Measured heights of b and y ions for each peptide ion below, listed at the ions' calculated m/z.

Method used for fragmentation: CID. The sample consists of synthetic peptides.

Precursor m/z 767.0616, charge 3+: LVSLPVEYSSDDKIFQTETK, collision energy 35
413.276 10 b4
895.428 10 y15++
943.955 490 y16++
1000.497 40 y17++
1044.013 999 y18++
1093.547 20 y19++

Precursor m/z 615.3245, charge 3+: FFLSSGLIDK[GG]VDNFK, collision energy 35
295.144 200 b2
408.224 50 y3
523.251 40 y4
546.788 30 y8++
582.292 10 b5
603.330 30 y9++
622.320 10 y5
631.841 40 y10++
675.357 80 y11++
718.875 240 y12++
775.896 999 b13++
849.430 80 b14++
865.482 10 b8
979.484 20 y7
980.509 10 b9

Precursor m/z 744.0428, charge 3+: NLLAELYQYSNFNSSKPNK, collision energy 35
228.134 20 b2
341.218 80 b3
412.255 20 b4
561.781 10 y10++
643.312 20 y11++
654.382 20 b6
707.341 40 y12++
788.873 140 y13++
845.415 80 y14++
909.936 230 y15++
936.960 20 b16++
945.504 759 b8
1001.997 999 y17++

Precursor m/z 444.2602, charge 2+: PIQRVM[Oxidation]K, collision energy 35
147.113 91 y1
211.144 227 b2
294.148 91 y2
297.690 91 b5++
339.203 182 b3
371.207 272 b6++
393.217 91 y3
395.734 272 y6++
495.304 227 b4
549.318 318 y4
594.372 227 b5
677.376 999 y5
741.408 227 b6
790.460 91 y6

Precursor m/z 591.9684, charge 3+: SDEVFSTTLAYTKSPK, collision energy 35
203.066 110 b2
244.166 10 y2
331.198 30 y3
332.109 140 b3
431.177 130 b4
504.790 20 y9++
555.314 40 y10++
560.340 30 y5
578.246 40 b5
598.830 30 y11++
672.364 999 y12++
722.354 440 b13++
723.404 130 y6
766.325 10 b7
786.419 839 y14++
794.441 20 y7
843.933 50 y15++

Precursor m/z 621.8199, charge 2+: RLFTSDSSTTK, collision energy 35
248.160 130 y2
270.192 20 b2
349.208 80 y3
404.203 20 b7++
417.261 50 b3
436.240 40 y4
487.227 40 y9++
518.309 50 b4
523.272 819 y5
543.769 10 y10++
548.767 20 b10++
605.341 60 b5
638.299 30 y6
720.367 999 b6
725.331 30 y7
807.400 110 b7
826.379 40 y8
894.432 170 b8
973.447 50 y9
995.479 190 b9
1086.531 60 y10
1096.527 180 b10

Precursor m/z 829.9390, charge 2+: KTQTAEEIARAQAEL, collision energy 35
332.182 20 y3
358.208 30 b3
394.693 20 b7++
451.235 20 b8++
459.256 30 b4
460.240 40 y4
486.753 20 b9++
530.293 180 b5
531.277 170 y5
564.804 70 b10++
600.323 60 b11++
600.815 30 y11++
651.338 40 y12++
659.336 120 b6
664.352 609 b12++
687.378 490 y6
699.870 460 b13++
715.368 40 y13++
758.416 549 y7
764.392 999 b14++
765.892 90 y14++
788.378 160 b7
871.500 430 y8
901.463 200 b8
972.500 190 b9
1000.542 519 y9
1128.601 240 b10
1129.585 649 y10
1199.638 220 b11
1200.622 450 y11
1301.670 380 y12
1327.696 60 b12
1398.734 30 b13
1429.728 200 y13
1530.776 280 y14

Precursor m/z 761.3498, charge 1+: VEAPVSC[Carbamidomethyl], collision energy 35
266.081 160 y2
300.155 20 b3
365.149 20 y3
397.208 30 b4
462.202 999 y4
496.277 190 b5
533.239 460 y5
583.309 230 b6

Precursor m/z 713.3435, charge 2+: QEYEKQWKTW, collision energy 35
306.145 333 y2
434.240 111 y3
550.214 222 b4
560.775 222 b8++
584.793 333 y8++
611.299 999 b9++
620.319 555 y4
649.314 222 y9++
678.309 333 b5
748.378 111 y5
876.473 222 y6
992.447 222 b7
1005.515 111 y7
1120.542 333 b8
1168.579 333 y8